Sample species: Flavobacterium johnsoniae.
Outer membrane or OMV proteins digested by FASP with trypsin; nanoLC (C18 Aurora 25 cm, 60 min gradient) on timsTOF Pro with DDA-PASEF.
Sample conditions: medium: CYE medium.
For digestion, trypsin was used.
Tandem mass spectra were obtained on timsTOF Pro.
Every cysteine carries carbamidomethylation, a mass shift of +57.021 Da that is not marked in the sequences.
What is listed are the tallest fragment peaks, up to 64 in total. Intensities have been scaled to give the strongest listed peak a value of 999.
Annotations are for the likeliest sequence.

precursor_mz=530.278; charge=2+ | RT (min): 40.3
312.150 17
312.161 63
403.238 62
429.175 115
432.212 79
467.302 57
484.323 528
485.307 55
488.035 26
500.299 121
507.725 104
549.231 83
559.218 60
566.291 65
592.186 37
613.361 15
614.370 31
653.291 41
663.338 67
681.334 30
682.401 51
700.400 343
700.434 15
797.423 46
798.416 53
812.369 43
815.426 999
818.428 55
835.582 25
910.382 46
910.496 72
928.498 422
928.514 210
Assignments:
* 484.32 = y4
* 613.36 = y5 +E
* 700.40 = y6 +S
* 815.43 = y7 +D
* 928.51 = y8 +I
* 467.30 = y4-NH3
* 797.42 = y7-H2O
* 910.50 = y8-H2O
* 429.18 = b4-H2O
Possible identities:
#1 MIDSEPLVR	almost certain
Modifications: none; Monoisotopic mass: 1058.5430 Da; Matched intensity: 59%; Bonds covered: 5 of 8; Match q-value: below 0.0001; Neutral mass: 1058.541 Da; Residues whose order the peaks leave open: P6-R9